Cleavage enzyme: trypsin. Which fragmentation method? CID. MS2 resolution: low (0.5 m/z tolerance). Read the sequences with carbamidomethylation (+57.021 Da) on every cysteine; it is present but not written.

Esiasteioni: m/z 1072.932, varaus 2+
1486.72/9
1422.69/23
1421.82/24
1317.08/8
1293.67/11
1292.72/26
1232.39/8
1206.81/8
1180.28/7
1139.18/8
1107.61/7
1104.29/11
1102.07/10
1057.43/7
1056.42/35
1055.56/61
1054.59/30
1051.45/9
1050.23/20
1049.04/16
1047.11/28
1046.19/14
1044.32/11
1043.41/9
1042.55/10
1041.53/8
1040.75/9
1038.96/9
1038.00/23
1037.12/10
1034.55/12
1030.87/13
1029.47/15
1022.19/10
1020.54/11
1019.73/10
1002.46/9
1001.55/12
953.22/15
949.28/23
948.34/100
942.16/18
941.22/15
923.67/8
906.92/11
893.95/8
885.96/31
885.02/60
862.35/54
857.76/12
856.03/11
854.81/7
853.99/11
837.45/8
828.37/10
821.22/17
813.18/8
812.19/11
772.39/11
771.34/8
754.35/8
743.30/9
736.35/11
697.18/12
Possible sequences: {"FNDEFMEQYEDSQGYSR": "90%"}
Molecular formula: C92H125N23O35S | Intensity explained: 11% | Bonds covered: 6 of 16 | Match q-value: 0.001 | Residues whose order the peaks leave open: F1-D3, E4-E7, S12-R17
Ions assigned: 697.18 (y6) | 812.19 (y7) | 885.02 (y14 2+) | 941.22 (y8) | 1104.29 (y9) | 1232.39 (y10)